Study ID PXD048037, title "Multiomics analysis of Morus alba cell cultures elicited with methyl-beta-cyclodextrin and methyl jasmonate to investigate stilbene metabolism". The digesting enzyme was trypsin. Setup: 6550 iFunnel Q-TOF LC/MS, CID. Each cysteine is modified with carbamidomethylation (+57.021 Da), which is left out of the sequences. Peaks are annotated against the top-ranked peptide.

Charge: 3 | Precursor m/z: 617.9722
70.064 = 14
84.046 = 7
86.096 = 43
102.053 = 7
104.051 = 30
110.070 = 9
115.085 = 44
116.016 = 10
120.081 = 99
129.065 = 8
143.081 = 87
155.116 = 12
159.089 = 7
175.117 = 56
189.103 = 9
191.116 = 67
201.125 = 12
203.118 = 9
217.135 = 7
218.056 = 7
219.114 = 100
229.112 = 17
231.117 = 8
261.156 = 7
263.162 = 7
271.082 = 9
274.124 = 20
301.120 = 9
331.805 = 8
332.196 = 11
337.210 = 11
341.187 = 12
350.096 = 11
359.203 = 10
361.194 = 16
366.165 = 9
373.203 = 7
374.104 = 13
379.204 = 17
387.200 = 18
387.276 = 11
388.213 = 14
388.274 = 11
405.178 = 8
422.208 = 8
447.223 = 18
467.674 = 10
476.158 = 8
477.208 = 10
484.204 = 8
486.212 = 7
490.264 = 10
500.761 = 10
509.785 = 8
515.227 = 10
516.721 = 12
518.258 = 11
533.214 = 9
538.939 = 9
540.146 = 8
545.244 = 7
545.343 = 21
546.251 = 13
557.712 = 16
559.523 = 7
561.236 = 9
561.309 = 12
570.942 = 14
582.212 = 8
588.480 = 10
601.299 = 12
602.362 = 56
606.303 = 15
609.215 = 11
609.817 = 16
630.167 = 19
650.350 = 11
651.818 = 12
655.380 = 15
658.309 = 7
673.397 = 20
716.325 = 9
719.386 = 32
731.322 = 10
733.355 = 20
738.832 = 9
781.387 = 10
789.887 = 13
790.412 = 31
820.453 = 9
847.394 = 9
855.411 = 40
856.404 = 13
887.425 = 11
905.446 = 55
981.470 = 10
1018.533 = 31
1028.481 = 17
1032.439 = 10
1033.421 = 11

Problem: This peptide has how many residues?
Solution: The peptide has 16 residues.

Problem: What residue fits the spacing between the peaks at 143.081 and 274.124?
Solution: gap=131.043; residue=methionine (M); residue mass=131.040

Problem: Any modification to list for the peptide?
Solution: Yes, carbamylation on the N-terminus.

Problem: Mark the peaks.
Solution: y1 +R at 175.117, y3 +VL at 387.276, y5 +GT at 545.343, y6 +G at 602.362, y7 +A at 673.397, y8 +F at 820.453, y12(2+) at 651.818, y13(2+) +Y at 733.355, y14(2+) +L at 789.887, y15(2+) +M at 855.411, b1 +[Carbamyl]-V at 143.081, b2 +M at 274.124, b3 +L at 387.200, b8 at 1032.439, b8(2+) at 516.721, y7-H2O at 655.380, y14-NH3(2+) at 781.387, a1 at 115.085, L/I immonium at 86.096, M immonium at 104.051, H immonium at 110.070, F immonium at 120.081

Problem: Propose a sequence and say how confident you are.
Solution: [Carbamyl]-VMLYHQGCFAGGTVLR
How sure: 0.90

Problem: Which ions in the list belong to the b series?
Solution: b1, b2, b3 and b8.

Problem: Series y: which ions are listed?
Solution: y1, y3, y5, y6, y7, y8, y12, y13, y14 and y15.

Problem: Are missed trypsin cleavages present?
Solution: It has none.

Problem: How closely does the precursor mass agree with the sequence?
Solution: Theoretical m/z = 617.9713, thus error = +1.5 ppm.